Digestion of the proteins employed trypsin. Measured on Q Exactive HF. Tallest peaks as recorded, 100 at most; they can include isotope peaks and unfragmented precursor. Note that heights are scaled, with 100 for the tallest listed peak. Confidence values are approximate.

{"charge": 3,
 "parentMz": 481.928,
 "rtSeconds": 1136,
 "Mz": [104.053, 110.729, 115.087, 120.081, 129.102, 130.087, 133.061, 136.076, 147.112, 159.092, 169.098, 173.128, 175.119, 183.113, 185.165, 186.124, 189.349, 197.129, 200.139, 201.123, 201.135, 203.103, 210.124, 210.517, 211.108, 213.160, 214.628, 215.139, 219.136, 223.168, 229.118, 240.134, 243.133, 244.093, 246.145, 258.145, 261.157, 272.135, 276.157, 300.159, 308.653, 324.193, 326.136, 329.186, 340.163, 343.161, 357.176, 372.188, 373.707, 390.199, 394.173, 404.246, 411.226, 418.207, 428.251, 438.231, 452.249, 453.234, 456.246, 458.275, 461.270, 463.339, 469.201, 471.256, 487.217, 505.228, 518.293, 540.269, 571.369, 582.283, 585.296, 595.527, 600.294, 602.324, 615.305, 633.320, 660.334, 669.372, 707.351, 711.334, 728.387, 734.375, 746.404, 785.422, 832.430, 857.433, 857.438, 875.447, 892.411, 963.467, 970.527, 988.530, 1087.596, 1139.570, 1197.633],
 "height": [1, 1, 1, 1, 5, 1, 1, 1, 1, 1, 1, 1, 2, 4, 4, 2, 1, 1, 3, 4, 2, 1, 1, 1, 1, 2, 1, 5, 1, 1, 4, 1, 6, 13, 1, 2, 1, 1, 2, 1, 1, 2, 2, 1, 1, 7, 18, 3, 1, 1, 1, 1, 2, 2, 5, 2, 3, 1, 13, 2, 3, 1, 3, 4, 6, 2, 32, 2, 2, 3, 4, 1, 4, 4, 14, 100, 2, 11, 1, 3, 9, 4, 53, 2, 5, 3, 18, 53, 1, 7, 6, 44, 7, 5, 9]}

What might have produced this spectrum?
LDQVIELN[Deamidated]GGKEK
Estimated confidence: confident

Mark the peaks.
633.32 -> y6, 875.45 -> y8, 746.40 -> y7, 988.53 -> y9, 518.29 -> y5, 857.44 -> y8-H2O, 357.18 -> b3, 615.31 -> y6-H2O, 244.09 -> int DQ, 456.25 -> b4, 728.39 -> y7-H2O, 1197.63 -> y11-H2O, 1087.60 -> y10, 343.16 -> int DQV, 970.53 -> y9-H2O, 243.13 -> int IE, 428.25 -> a4, 215.14 -> int IE-CO, 129.10 -> y1-H2O, 201.12 -> a2, 229.12 -> b2, 185.17 -> int VI-CO, 461.27 -> y4, 372.19 -> int GGKE, 438.23 -> y8^2, 186.12 -> int GK, 276.16 -> y2, 258.15 -> y2-H2O, 213.16 -> int VI, 404.25 -> y3, 308.65 -> y6-NH3^2, 147.11 -> y1, 373.71 -> y7^2, 329.19 -> a3, 130.09 -> y1-NH3, 211.11 -> b2-H2O

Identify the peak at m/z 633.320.
The peak at m/z 633.320 is y6: the last 6 residues (NGGKEK), charge 1+.

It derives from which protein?
Uncharacterized protein (CHLRE_01g002500v5, A0A2K3E4T1), residues 123 to 135 (not unique: other genes encoding it, 1).